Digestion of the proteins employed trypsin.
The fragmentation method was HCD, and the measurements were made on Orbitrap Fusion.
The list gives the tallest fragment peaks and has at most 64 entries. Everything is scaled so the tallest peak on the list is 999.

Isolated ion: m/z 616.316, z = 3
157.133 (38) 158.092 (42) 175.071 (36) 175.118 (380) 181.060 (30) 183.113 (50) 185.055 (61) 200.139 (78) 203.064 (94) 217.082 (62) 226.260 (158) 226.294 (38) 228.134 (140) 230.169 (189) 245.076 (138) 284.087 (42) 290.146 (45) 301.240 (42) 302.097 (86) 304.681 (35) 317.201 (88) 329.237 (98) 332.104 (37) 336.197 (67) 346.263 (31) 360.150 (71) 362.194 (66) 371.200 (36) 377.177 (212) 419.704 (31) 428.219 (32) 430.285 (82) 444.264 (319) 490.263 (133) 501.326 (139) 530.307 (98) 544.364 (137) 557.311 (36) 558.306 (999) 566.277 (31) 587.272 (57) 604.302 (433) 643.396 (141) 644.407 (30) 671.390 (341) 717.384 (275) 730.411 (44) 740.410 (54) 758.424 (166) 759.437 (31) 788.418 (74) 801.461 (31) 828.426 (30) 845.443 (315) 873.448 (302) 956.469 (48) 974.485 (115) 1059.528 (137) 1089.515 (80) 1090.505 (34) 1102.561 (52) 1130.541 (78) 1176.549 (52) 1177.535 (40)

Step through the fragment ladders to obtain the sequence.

The neutral mass calculated from the precursor m/z 616.316 and charge 3+ is 1845.926 Da.

Series: y; read from: C-terminus; start: water plus a proton (19.018):
y1 175.118: +156.100 = R
y2 290.146: +115.028 = D
y3 377.177: +87.031 = S
y4 490.263: +113.086 = L/I
y5 604.302: +114.039 = N
y6 717.384: +113.082 = L/I
y7 788.418: +71.034 = A
y8 845.443: +57.025 = G
y9 974.485: +129.042 = E
y10 1089.515: +115.030 = D
y11 1176.549: +87.034 = S
Subtracting the last y ion from MH+: 670.38 = residues left unassigned

b series read N-terminus first; origin at a proton (1.007):
b1 329.237: +328.230 = V with the terminal +229.16
b2 444.264: +115.027 = D
b3 558.306: +114.042 = N
b4 671.390: +113.084 = L/I
b5 758.424: +87.034 = S
b6 873.448: +115.024 = D
b ion 1130.541: +257.093 = possibly C(+57.02) + P, or E + Q (order not shown)

The spectrum matches [+229.1629]-VDNLSDEGALNISDR, whose calculated mass is 1845.927 Da. Caveat: nothing in these steps tells L from I.

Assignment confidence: 99%
Explained peaks: 158.092 -> y1-17; 175.071 -> int. SD-28; 175.118 -> y1; 185.055 -> int. SD-18; 200.139 -> int. NL-28; 203.064 -> int. SD; 217.082 -> int. DE-28; 228.134 -> int. NL; 230.169 -> cleaved tag; 245.076 -> int. DE; 284.087 -> int. DEG-18; 290.146 -> y2; 301.240 -> a1; 302.097 -> int. DEG; 329.237 -> b1; 360.150 -> y3-17; 377.177 -> y3; 444.264 -> b2; 490.263 -> y4; 530.307 -> a3; 558.306 -> b3; 587.272 -> y5-17; 604.302 -> y5; 643.396 -> a4; 671.390 -> b4; 717.384 -> y6; 740.410 -> b5-18; 758.424 -> b5; 788.418 -> y7; 828.426 -> y8-17; 845.443 -> y8; 873.448 -> b6; 956.469 -> y9-18; 974.485 -> y9; 1089.515 -> y10; 1102.561 -> a9; 1130.541 -> b9; 1176.549 -> y11